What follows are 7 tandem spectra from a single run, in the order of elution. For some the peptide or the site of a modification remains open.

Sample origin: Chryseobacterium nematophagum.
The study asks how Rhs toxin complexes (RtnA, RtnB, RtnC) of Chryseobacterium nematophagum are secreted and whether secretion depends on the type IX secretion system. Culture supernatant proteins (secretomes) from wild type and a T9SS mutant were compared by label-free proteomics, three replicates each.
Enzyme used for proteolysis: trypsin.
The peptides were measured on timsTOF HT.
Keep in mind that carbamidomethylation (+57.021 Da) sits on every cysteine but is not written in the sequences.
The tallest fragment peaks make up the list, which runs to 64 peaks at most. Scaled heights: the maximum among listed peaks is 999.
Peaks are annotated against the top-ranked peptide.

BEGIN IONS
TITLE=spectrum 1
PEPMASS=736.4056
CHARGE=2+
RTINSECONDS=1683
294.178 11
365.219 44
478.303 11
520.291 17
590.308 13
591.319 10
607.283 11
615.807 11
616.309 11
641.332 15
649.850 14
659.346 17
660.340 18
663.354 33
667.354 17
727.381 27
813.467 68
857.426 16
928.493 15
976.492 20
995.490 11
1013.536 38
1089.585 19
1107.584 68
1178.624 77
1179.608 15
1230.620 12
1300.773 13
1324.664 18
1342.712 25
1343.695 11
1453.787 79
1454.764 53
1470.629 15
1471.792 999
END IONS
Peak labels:
mz,ion
294.178,y2
365.219,y3
478.303,y4
813.467,y7
928.493,y8
1230.620,y11
615.807,y11++
1343.695,y12
659.346,b6
857.426,b8
1107.584,b10
1178.624,b11
663.354,b12++
641.332,b6-H2O
976.492,b9-H2O
1089.585,b10-H2O
727.381,prec-H2O++
1471.792,prec
520.291,int PTHLA
667.354,int PTHLAF
616.309,y11++ isotope
ID: KLNTSN[Deamidated]PTHLAFK (90%); or KLN[Deamidated]TSNPTHLAFK (10%)
Localization is not certain.
Mods: deamidation on N6; Calculated mass: 1470.7831 Da; Cleavages seen: 9 of 12; Measured neutral mass: 1470.797 Da

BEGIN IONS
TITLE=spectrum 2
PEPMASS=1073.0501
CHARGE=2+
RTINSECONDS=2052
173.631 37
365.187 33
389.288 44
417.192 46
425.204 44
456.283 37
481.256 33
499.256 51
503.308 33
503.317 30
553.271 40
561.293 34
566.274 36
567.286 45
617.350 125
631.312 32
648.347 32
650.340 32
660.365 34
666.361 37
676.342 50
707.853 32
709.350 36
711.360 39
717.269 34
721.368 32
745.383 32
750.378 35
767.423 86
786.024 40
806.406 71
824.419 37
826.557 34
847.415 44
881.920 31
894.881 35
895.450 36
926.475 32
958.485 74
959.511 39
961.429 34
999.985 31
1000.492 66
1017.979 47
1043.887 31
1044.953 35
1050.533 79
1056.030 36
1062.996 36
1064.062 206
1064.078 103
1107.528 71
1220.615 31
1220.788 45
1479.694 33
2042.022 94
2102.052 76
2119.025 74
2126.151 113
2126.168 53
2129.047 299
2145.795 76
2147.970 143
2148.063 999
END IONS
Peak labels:
mz,ion
503.317,y4
617.350,y5
895.450,y7
1107.528,y9
1220.615,y10
365.187,b3
553.271,b5
666.361,b6
824.419,b8
999.985,b18++
648.347,b6-H2O
750.378,b7-NH3
806.406,b8-H2O
1000.492,b18++ isotope
ID: NHLTSLTGTLPN[Deamidated]YDNN[Deamidated]KLK (85%)
Mods: deamidation on N12 and deamidation on N16; Calculated mass: 2144.0750 Da; Cleavages seen: 10 of 18; Measured neutral mass: 2144.086 Da

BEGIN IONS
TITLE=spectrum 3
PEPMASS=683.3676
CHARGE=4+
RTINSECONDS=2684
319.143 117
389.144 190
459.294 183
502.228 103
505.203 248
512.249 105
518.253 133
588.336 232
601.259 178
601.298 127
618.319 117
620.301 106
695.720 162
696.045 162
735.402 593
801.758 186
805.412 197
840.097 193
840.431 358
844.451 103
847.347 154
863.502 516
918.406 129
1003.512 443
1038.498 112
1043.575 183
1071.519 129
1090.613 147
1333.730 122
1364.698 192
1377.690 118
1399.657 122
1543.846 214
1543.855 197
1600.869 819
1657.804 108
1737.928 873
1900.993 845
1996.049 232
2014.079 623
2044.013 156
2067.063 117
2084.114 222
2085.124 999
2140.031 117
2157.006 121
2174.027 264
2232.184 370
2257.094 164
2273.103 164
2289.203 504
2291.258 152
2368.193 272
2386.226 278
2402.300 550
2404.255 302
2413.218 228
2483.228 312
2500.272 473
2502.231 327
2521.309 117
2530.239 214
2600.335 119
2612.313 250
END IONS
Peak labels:
mz,ion
459.294,y4
588.336,y5
735.402,y6
863.502,y7
1090.613,y9
1333.730,y11
1543.846,y13
1600.869,y14
1737.928,y15
1900.993,y16
2014.079,y17
2085.124,y18
695.720,y18+++
2232.184,y19
2289.203,y20
801.758,y21+++
840.097,y22+++
1996.049,b18
2500.272,y22-H2O
2368.193,b21-H2O
319.143,int NGF
840.431,y22+++ isotope
ID: VIDNGFAIYHGPINQ[Deamidated]NLKFENVVK (50%); or VIDNGFAIYHGPIN[Deamidated]QNLKFENVVK (30%); or VIDNGFAIYHGPINQNLKFENVVK picked at isotope +1 (10%)
Measured neutral mass: 2729.441 Da

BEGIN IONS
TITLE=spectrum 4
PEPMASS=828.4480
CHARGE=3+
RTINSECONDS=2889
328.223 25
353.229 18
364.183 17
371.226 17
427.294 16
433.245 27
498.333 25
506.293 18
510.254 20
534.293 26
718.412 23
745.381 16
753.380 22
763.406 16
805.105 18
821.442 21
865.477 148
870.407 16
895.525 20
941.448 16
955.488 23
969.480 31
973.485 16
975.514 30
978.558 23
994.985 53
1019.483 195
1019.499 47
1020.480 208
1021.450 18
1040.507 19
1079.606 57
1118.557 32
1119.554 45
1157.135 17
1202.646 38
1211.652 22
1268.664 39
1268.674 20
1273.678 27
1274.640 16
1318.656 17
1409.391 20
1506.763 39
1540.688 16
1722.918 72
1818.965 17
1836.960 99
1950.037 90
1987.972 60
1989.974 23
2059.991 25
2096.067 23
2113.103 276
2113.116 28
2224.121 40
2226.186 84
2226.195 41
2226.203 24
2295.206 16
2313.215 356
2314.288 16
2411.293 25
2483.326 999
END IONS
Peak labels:
mz,ion
718.412,y6
865.477,y7
433.245,y7++
978.558,y8
1079.606,y9
1722.918,y15
1836.960,y16
1950.037,y17
975.514,y17++
2113.103,y18
2226.186,y19
2313.215,y20
371.226,b4
534.293,b5
1202.646,b11
1273.678,b12
753.380,b14++
2224.121,b20
1818.965,y16-H2O
2096.067,y18-NH3
2295.206,y20-H2O
2483.326,prec
ID: AVSIYLNPTKDAMTIFSKQ[Deamidated]NLK (55%); or AVSIYLNPTKDAMTIFSKQN[Deamidated]LK (35%)
Localization is not certain.
Measured neutral mass: 2482.322 Da

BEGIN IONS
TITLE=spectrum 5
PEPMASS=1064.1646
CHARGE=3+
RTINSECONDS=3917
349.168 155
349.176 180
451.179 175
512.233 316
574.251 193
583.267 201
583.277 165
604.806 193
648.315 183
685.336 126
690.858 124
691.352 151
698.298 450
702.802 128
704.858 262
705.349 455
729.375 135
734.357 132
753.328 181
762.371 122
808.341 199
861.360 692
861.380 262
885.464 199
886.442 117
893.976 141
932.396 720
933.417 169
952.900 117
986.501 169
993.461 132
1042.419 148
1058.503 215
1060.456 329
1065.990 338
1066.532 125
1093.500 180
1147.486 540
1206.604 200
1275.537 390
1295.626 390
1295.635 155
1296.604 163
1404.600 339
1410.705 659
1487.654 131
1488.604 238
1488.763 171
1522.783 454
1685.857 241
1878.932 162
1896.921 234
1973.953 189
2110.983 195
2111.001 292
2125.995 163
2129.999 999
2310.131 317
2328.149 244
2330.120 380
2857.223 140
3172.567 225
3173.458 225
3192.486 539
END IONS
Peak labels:
mz,ion
349.168,y3
512.233,y4
583.267,y5
698.298,y6
861.360,y7
932.396,y8
1060.456,y9
1147.486,y10
574.251,y10++
1275.537,y12
1404.600,y13
702.802,y13++
753.328,y14++
1295.626,b12
2129.999,b20
1487.654,y14-H2O
1488.604,y14-NH3
1896.921,b17-H2O
451.179,int YTQ[Deamidated]G
ID: LTTPYGTFNTQAIIYTQ[Deamidated]GASQAYDAYDSK picked at isotope +1 (45%); or LTTPYGTFNTQ[Deamidated]AIIYTQ[Deamidated]GASQAYDAYDSK (15%); or LTTPYGTFN[Deamidated]TQAIIYTQ[Deamidated]GASQAYDAYDSK (10%)
Measured neutral mass: 3189.472 Da (M+1 peak)

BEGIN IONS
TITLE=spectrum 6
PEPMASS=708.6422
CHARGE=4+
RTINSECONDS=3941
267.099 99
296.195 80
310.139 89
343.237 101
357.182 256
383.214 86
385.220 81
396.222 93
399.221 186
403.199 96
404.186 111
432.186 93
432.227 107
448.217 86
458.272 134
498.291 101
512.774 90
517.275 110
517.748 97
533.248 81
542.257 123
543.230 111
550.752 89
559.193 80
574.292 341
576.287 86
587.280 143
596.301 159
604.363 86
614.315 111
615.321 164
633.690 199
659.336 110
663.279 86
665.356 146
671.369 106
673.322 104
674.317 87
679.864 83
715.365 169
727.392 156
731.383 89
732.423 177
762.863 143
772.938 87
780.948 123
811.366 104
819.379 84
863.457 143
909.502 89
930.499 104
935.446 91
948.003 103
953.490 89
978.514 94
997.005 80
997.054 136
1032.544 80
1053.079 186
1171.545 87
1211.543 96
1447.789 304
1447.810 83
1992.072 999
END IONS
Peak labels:
mz,ion
604.363,y5
732.423,y6
1447.810,y13
780.948,y14++
948.003,y17++
1992.072,y18
1053.079,y19++
357.182,b3
614.315,b6
727.392,b7
574.292,y10-NH3++
596.301,b6-H2O
432.186,int PGNY
448.217,int GNYI
ID: EINLSGIIPGNYIVAIETTTQTIN[Deamidated]KK (75%); or EINLSGIIPGNYIVAIETTTQ[Deamidated]TINKK (10%)
Localization is not certain.
Measured neutral mass: 2830.540 Da

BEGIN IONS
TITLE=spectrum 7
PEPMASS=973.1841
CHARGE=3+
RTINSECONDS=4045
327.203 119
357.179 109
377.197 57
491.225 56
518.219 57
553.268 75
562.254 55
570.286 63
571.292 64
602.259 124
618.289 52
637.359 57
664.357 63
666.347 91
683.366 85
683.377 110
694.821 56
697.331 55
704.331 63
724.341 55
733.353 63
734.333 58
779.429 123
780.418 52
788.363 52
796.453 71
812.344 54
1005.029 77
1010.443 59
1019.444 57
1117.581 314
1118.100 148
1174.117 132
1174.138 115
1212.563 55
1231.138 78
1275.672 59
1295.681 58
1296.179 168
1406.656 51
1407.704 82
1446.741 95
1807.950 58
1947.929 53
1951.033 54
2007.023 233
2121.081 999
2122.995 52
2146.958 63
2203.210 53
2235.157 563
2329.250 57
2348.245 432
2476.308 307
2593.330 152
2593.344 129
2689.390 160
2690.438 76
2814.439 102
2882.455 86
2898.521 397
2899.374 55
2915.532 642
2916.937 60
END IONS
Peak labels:
mz,ion
377.197,y3
1446.741,y13
780.418,y14++
2007.023,y18
2121.081,y19
1117.581,y20++
1174.138,y21++
2476.308,y22
1295.681,y23++
2689.390,y24
327.203,b3
570.286,b5
683.377,b6
796.453,b7
2329.250,y21-H2O
553.268,b5-NH3
666.347,b6-NH3
779.429,b7-NH3
357.179,int NEL
571.292,b5 isotope
1296.179,y23++ isotope
ID: LNVNELINGNYLISLDLDNGQKVTEK picked at isotope +1 (90%)
Mods: none; Calculated mass: 2915.5240 Da; Cleavages seen: 10 of 25; Measured neutral mass: 2916.530 Da (M+1 peak)